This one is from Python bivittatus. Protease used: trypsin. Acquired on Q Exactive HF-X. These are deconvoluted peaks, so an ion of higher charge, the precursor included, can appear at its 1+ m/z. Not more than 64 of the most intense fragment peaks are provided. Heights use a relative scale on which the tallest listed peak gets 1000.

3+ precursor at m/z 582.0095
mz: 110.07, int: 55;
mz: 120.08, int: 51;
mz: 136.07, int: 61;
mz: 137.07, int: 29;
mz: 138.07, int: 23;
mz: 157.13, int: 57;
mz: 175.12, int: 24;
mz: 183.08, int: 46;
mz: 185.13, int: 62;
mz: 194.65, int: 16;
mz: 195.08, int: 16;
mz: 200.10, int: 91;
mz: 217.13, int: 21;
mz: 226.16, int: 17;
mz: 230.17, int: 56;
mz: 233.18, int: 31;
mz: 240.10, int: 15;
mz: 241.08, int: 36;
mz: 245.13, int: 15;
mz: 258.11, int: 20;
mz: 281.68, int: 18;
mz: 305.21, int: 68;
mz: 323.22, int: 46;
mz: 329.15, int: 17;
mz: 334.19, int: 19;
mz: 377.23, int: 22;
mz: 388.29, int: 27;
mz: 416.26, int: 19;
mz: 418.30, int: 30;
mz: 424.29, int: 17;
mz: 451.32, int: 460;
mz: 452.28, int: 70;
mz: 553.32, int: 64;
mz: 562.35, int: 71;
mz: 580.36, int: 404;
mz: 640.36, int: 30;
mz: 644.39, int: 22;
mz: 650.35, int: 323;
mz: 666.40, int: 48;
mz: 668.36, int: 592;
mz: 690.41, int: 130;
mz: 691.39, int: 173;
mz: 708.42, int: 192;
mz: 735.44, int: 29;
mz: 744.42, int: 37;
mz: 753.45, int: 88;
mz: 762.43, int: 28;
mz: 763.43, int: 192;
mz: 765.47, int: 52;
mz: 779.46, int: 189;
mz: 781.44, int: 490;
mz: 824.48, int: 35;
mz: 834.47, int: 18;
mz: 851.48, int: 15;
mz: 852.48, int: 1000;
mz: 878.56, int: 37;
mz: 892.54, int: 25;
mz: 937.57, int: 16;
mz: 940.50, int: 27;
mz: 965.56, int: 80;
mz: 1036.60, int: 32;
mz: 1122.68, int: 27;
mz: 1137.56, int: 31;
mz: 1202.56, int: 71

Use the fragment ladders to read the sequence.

Precursor at m/z 582.0095 and 3+, hence neutral mass 1743.007 Da.

y ions: C-terminus first, starting mass water plus a proton (19.018):
y1 451.32: +432.30 = K(+304.21)
y2 580.36: +129.04 = E
y3 708.42: +128.06 = Q
y4 779.46: +71.04 = A
y5 892.54: +113.08 = L/I
Intact peptide (MH+) less the final y ion: 851.47 = a stretch that the mass alone does not identify

Reading from the N-terminal end, the b series starts at a proton (1.007):
b1 452.28: +451.27 = F with the terminal +304.21
b3 668.36: +216.08 = tentatively D + T, or E + S, order unknown
b4 781.44: +113.08 = L/I
b5 852.48: +71.04 = A
b6 965.56: +113.08 = L/I
b7 1036.60: +71.04 = A
Interval from the last b ion to the full peptide (MH+ less H2O): 689.40 = a stretch that the mass alone does not identify

Combined: (+304.21)-F(216.08 Da)LALAQEK(+304.21). These steps give only the mass of each gap. Each L may be isoleucine.

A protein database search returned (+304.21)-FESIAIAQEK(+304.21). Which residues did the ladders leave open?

ES accounts for the 216.08 gap (calc. 216.075).
The whole peptide comes to 1743.006 Da, against 1743.007 measured.

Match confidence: 99%
Labelled peaks:
ion	m/z
imm F	120.08
internal-IA-CO	157.13
internal-IA	185.13
internal-AQ	200.10
y1²⁺	226.16
internal-QE-H2O	240.10
internal-QE	258.11
y2-H2O²⁺	281.68
tag ion	305.21
internal-AQE	329.15
a1	424.29
y1	451.32
b1	452.28
y2-H2O	562.35
y2	580.36
a3	640.36
b3-H2O	650.35
b3	668.36
y3-H2O	690.41
y3-NH3	691.39
y3	708.42
a4	753.45
y4-NH3	762.43
b4-H2O	763.43
y4	779.46
b4	781.44
a5	824.48
b5-H2O	834.47
b5	852.48
y5	892.54
a6	937.57
b6	965.56
b7	1036.60